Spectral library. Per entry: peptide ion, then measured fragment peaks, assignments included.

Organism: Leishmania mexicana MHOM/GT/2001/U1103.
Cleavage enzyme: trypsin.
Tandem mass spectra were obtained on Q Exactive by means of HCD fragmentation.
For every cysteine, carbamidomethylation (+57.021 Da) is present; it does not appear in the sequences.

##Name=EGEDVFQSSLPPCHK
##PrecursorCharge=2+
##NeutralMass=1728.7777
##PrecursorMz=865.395
m/e, RelativeIntensity, assignment
187.071, 8.1, b(2)
203.103, 3.3, 
207.088, 4.3, 
219.112, 9.3, 
235.083, 7.8, 
240.098, 3.4, 
252.109, 22.3, 
258.109, 8.8, 
267.116, 7.5, 
270.107, 3.7, 
276.133, 3.6, 
284.171, 7.9, y(2)
298.102, 14.7, b(3)-H2O
298.136, 3.2, 
302.097, 7.3, internal GED
342.146, 3.1, 
349.125, 10.2, 
367.134, 9.5, 
413.129, 19.3, b(4)-H2O
417.246, 3.7, 
431.141, 11.5, b(4)
444.203, 7.8, y(3)
450.172, 11.4, 
468.182, 7.0, 
484.204, 12.0, 
492.202, 12.1, internal PPCH
510.210, 13.9, 
512.201, 3.4, b(5)-H2O
519.271, 14.5, 
530.203, 3.1, b(5)
541.257, 16.8, y(4)
561.283, 3.0, 
620.298, 9.5, 
621.291, 3.4, y(5)-NH3
638.308, 100.0, y(5)
819.388, 3.4, 
838.421, 3.4, y(7)
856.391, 7.3, precursor-H2O^2
892.418, 12.2, 
910.400, 2.9, 
911.408, 3.6, 
925.450, 16.8, y(8)
989.394, 8.1, 
1003.447, 3.0, 
1020.483, 10.7, 
1036.483, 3.6, y(9)-NH3
1039.449, 3.2, 
1053.512, 3.4, y(9)
1131.508, 7.0, 
1148.552, 12.4, 
1149.541, 13.0, 
1150.522, 3.2, 
1192.514, 3.7, 
1200.587, 9.9, y(10)
1209.511, 3.5, 
1210.518, 14.2, 
1261.620, 4.2, 
1262.619, 9.0, 
1283.493, 8.4, 
1362.690, 6.5, 
1363.675, 10.0, 
1455.672, 3.3, 
1477.711, 13.0, 
1591.726, 10.4, 
Posterior probability: 99%

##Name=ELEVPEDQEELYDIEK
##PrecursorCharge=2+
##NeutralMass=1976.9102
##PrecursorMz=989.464
m/e, RelativeIntensity, assignment
183.113, 15.1, 
197.128, 59.3, internal VP
199.108, 15.2, internal PE-CO
201.123, 11.9, internal EV-CO
215.139, 100.0, a(2)
225.123, 52.0, b(2)-H2O
227.102, 18.0, internal PE
229.118, 12.7, internal EV
241.081, 4.5, internal EE-H2O
243.134, 72.9, b(2)
244.093, 8.1, internal DQ
258.144, 13.2, y(2)-H2O
259.093, 6.4, internal EE
276.155, 9.9, y(2)
279.097, 6.0, internal YD
326.171, 13.7, internal EVP
342.129, 30.3, internal PED
354.166, 31.4, b(3)-H2O
359.157, 8.9, 
361.218, 6.3, 
370.125, 4.6, 
372.176, 55.2, b(3)
373.135, 7.4, internal EDQ
387.150, 4.4, internal QEE
389.239, 11.8, y(3)
392.182, 9.8, internal LYD
428.771, 7.1, 
442.193, 4.8, 
444.304, 6.1, 
470.188, 23.3, internal PEDQ
502.177, 11.3, internal EDQE
504.267, 14.8, y(4)
521.221, 6.2, internal ELYD
571.236, 5.8, 
581.221, 6.4, 
582.205, 6.3, 
599.230, 24.5, internal PEDQE
615.262, 5.7, 
656.882, 19.6, 
657.384, 20.7, 
667.330, 22.1, y(5)
700.278, 4.9, 
710.263, 7.9, 
711.248, 5.8, 
726.427, 5.2, 
728.272, 32.0, internal PEDQEE
780.414, 16.0, y(6)
813.362, 10.1, 
823.347, 5.4, 
824.340, 5.1, 
841.356, 21.9, 
909.457, 13.0, y(7)
954.542, 4.5, 
1004.420, 8.4, 
1038.499, 7.1, y(8)
1119.448, 28.5, 
1149.535, 4.8, y(9)-NH3
1166.562, 5.8, y(9)
1281.587, 10.1, y(10)
1410.626, 6.0, y(11)
1507.679, 36.8, y(12)
1585.799, 4.8, 
1586.793, 12.7, 
1651.794, 4.9, 
Posterior probability: 99%